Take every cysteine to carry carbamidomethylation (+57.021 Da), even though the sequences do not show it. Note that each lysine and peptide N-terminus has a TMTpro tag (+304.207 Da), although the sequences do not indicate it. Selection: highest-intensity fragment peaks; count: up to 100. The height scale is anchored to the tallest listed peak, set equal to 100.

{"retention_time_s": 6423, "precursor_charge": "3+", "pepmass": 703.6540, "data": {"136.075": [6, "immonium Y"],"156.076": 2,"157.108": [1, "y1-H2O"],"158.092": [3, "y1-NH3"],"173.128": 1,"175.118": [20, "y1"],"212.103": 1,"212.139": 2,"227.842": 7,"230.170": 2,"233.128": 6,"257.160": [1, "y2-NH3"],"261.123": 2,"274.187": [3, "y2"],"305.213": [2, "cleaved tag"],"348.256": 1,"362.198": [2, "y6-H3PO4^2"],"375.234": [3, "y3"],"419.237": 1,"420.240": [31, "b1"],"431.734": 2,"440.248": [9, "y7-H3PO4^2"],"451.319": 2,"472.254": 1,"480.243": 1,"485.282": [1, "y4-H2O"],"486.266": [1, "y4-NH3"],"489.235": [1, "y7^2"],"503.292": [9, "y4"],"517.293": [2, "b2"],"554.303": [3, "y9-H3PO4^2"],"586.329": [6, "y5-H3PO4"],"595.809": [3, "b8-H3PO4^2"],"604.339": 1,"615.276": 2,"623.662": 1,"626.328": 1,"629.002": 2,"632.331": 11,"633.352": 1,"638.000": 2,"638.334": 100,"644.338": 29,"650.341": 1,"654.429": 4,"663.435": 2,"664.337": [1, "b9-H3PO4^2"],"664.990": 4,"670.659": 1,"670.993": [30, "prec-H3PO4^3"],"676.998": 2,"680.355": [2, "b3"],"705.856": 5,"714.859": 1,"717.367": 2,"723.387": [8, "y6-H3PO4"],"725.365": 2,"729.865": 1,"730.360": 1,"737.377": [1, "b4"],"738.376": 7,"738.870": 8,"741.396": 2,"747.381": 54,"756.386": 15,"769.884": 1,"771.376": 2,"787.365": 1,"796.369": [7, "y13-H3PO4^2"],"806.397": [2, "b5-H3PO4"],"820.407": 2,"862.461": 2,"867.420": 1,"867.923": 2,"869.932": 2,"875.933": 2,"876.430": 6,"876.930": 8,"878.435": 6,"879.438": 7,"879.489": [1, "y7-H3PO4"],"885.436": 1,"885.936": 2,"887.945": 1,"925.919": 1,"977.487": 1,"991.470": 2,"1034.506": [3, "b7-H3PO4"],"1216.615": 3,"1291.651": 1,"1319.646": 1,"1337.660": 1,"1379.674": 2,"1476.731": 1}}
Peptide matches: {"DPYGS[+79.9663]LDRHT[+79.9663]QTVR": "98%"}
Modifications: phosphorylation on S5 and phosphorylation on T10
Formula: C77[13C]7H136N24[15N]2O33P2
Precursor error: -0.6 ppm
Explained intensity: 31%
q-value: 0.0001
Taxon: Homo sapiens
Stretches of unproven order: S5-D7, R8-T10

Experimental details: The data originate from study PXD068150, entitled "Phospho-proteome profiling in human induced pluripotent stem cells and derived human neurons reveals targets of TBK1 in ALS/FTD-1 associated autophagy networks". Taxonomy: Homo sapiens. The sample: method: TMTpro 18-plex, Orbitrap HCD MS2. For digestion, trypsin was used. Fragmentation by HCD.